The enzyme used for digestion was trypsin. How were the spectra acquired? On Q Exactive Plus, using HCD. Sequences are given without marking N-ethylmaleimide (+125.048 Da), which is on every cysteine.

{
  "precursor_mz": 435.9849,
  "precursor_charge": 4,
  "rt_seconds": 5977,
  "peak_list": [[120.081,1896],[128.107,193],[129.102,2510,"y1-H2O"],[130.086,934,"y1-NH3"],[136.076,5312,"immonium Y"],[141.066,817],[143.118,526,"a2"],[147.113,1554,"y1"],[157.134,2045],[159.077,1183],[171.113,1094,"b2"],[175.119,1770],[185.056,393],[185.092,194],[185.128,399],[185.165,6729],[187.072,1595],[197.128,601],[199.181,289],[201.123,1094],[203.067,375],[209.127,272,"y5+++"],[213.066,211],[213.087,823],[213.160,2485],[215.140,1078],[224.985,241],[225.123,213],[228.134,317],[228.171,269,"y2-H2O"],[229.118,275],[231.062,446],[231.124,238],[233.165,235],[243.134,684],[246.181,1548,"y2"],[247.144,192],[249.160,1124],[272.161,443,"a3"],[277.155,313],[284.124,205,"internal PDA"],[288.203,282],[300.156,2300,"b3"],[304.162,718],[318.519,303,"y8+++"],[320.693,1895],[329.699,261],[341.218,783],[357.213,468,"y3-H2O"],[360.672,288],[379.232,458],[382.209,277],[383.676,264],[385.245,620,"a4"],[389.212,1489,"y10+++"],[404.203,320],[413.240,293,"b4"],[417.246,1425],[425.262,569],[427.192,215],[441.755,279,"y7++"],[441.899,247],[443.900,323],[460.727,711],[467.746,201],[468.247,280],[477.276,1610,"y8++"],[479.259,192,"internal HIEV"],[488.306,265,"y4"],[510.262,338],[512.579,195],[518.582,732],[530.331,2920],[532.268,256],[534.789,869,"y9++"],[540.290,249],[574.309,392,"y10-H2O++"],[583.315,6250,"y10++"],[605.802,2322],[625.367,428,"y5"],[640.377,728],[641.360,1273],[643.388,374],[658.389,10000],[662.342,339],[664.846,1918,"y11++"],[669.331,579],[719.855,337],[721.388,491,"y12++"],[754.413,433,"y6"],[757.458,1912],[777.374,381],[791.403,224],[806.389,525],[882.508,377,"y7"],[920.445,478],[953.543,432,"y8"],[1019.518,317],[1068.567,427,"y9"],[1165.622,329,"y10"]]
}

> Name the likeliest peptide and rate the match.
LGEIYPDAKEHIEVK (confidence 0.99)

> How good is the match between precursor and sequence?
The error is +0.6 ppm, given a calculated m/z of 435.9846.

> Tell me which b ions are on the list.
b2, b3 and b4.